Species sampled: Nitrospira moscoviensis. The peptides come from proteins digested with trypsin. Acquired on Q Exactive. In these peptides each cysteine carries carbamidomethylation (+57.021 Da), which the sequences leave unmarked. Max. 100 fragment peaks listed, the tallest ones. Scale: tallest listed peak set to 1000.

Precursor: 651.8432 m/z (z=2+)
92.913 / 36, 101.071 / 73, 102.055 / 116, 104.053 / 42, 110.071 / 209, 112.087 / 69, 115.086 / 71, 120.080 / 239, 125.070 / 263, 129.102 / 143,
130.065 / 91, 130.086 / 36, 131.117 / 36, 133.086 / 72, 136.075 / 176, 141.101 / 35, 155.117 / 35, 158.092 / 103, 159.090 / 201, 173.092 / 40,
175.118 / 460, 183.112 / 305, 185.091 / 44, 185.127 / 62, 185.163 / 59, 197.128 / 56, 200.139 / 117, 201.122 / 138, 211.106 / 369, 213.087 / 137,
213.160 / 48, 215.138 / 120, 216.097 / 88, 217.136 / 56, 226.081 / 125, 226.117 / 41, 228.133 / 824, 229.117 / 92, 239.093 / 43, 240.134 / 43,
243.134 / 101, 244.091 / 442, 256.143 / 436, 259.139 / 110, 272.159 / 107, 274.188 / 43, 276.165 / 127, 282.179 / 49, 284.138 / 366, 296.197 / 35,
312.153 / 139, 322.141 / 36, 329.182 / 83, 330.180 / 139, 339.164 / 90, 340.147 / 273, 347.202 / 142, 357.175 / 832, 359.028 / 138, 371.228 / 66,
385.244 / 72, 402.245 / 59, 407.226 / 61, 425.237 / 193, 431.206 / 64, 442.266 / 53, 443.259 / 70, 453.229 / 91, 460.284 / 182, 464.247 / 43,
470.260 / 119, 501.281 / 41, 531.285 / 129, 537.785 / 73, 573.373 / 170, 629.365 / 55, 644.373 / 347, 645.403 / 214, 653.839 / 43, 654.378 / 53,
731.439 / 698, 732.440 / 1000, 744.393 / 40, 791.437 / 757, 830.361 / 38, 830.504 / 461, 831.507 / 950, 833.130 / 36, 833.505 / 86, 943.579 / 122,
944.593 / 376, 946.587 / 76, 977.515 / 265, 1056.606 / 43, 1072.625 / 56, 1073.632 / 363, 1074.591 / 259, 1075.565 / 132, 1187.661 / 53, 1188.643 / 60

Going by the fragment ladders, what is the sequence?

With m/z 651.8432 and charge 2+, the precursor has a neutral mass of 1301.672 Da.

The y series is read from the C-terminus and starts from water plus a proton (19.018):
y1 175.118: +156.100 = R
y2 274.188: +99.070 = V
y3 402.245: +128.057 = Q
y4 531.285: +129.040 = E
y5 644.373: +113.088 = L/I
y6 791.437: +147.064 = F
y7 977.515: +186.078 = W
Whole peptide (MH+) minus the last y ion: 325.16 = a gap of unknown composition

Combined: (325.16 Da)WFLEQVR. These steps give only the mass of each gap. Leu and Ile weigh the same, so both are written L.

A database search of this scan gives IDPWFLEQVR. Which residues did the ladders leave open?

Gap 325.16 -> IDP (325.164)
Peptide mass: 1301.677 Da (calculated).

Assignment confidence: almost certain, 99%
Fragment assignments: Imm-Q at 101.07, Imm-E at 102.06, Imm-R-NH3 at 112.09, Imm-F at 120.08, y1-NH3 at 158.09, Imm-W at 159.09, y1 at 175.12, a2 at 201.12, b2-H2O at 211.11, b2 at 229.12, y2 at 274.19, y3 at 402.25, PWF internal at 431.21, y4 at 531.29, y8++ at 537.79, y5 at 644.37, y6 at 791.44, y7 at 977.52
Probable second peptide in the scan: LNELVSAILATR, charge 2, m/z 650.38; its peaks: b2 at 228.13, y2 at 276.17, y3 at 347.20, b3 at 357.18, y4 at 460.28, b4 at 470.26, y5 at 573.37, y7 at 731.44, y8 at 830.50, y10 at 1072.63